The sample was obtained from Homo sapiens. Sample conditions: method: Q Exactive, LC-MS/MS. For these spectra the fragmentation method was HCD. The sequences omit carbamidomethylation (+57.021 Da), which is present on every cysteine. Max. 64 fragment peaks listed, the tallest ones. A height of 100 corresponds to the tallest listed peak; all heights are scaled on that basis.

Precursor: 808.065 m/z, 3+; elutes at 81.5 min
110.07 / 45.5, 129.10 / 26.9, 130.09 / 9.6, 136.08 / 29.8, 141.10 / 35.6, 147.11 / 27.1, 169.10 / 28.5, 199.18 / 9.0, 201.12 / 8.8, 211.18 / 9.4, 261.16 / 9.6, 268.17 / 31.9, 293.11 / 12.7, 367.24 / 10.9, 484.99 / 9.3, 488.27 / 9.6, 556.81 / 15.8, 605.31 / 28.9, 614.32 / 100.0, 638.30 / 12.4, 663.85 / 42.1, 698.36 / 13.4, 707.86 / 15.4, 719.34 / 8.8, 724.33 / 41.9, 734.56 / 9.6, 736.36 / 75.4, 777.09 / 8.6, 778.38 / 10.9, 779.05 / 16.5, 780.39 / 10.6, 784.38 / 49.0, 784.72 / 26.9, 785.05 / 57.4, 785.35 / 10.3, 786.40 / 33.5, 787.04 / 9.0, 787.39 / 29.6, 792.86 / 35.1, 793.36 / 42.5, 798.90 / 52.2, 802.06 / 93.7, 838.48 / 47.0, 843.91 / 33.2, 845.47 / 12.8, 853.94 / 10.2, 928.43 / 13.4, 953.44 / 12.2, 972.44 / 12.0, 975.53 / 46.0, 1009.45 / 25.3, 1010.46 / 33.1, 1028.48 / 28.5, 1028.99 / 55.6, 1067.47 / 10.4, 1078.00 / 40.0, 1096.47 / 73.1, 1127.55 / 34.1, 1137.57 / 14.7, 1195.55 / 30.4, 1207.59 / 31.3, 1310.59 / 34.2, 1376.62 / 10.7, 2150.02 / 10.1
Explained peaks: [(736.36, "y6"), (1009.45, "y9"), (1096.47, "y10"), (1195.55, "y11"), (1310.59, "y12"), (724.33, "y13^2"), (792.86, "y14^2"), (928.43, "y16^2"), (1028.48, "y18^2"), (1078.00, "y19^2"), (1127.55, "y20^2"), (169.10, "b2"), (268.17, "b3"), (367.24, "b4"), (838.48, "b8"), (975.53, "b9"), (488.27, "b9^2"), (556.81, "b10^2"), (614.32, "b11^2"), (663.85, "b12^2"), (786.40, "b15^2"), (843.91, "b16^2"), (719.34, "y6-NH3"), (605.31, "b11-H2O^2"), (698.36, "b13-H2O^2"), (141.10, "a2"), (802.06, "precursor-H2O^3"), (201.12, "internal LS"), (110.07, "imm(H)"), (793.36, "y14^2+i"), (1028.99, "y18^2+i")]
Candidate peptides:
1. APVVLSRDHHDVSGTDSPFRET - very high
PTMs: none | Share of listed intensity explained: 65% | Cleavages seen: 12 of 21 | Protein match: Urocanate hydratase (UROC1, Q96N76) | Measured neutral mass: 2421.173 Da | Residues whose order the peaks leave open: A1-P2, L5-S6, R7-D8, G14-T15, S17-T22